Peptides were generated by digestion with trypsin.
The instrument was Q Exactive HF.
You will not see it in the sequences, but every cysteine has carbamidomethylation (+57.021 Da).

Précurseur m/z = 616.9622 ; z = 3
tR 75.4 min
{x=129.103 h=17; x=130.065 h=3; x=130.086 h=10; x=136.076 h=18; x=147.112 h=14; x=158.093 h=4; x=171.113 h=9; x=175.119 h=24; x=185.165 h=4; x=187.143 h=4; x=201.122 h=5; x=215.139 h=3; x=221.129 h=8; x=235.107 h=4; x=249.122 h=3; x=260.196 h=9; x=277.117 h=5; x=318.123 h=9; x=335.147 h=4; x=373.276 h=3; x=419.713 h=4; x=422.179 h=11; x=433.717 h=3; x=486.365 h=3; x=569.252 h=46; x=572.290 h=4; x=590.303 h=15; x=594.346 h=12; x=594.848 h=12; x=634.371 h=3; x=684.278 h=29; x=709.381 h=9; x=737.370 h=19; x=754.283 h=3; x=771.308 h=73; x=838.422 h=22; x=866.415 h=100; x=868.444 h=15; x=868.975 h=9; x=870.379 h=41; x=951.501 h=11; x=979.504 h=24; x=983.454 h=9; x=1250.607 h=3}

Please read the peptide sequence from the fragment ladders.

Charge 3+ and m/z 616.9622 put the neutral mass of the precursor at 1847.865 Da.

From a start of water plus a proton (19.018), the y ions read from the C-terminal end:
y1 175.119: +156.101 = R
y2 335.147: +160.028 = C(+57.02)
y3 422.179: +87.032 = S
y4 569.252: +147.073 = F
y5 684.278: +115.026 = D
y6 771.308: +87.030 = S
y7 870.379: +99.071 = V
y8 983.454: +113.075 = L/I
What remains between the final y ion and the whole peptide (MH+)? 865.42 = an open gap

b ladder, starting at 1.007 for a proton, read from the N-terminus:
b(n) 590.303: +589.296 = an open gap
b(n) 737.370: +147.067 = F
b(n) 866.415: +129.045 = E
b(n) 979.504: +113.089 = L/I

Combined: [589.296 Da]FELVSDFSCR. These steps give only the mass of each gap. Leu and Ile weigh the same, so both are written L.

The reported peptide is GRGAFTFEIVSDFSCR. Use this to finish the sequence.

GRGAFT accounts for the 589.296 gap (calc. 589.297).
Calculated mass 1847.862 Da; observed 1847.865 Da.

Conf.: very high
Peak assignments: 158.093 -> y1-NH3, 175.119 -> y1, 221.129 -> int. FT-CO, 235.107 -> int. FS, 249.122 -> int. FT, 277.117 -> int. FE, 318.123 -> y2-NH3, 335.147 -> y2, 422.179 -> y3, 433.717 -> b8 2+, 569.252 -> y4, 572.290 -> b6-H2O, 590.303 -> b6, 684.278 -> y5, 709.381 -> a7, 737.370 -> b7, 754.283 -> y6-NH3, 771.308 -> y6, 838.422 -> a8, 866.415 -> b8, 870.379 -> y7, 951.501 -> a9, 979.504 -> b9, 983.454 -> y8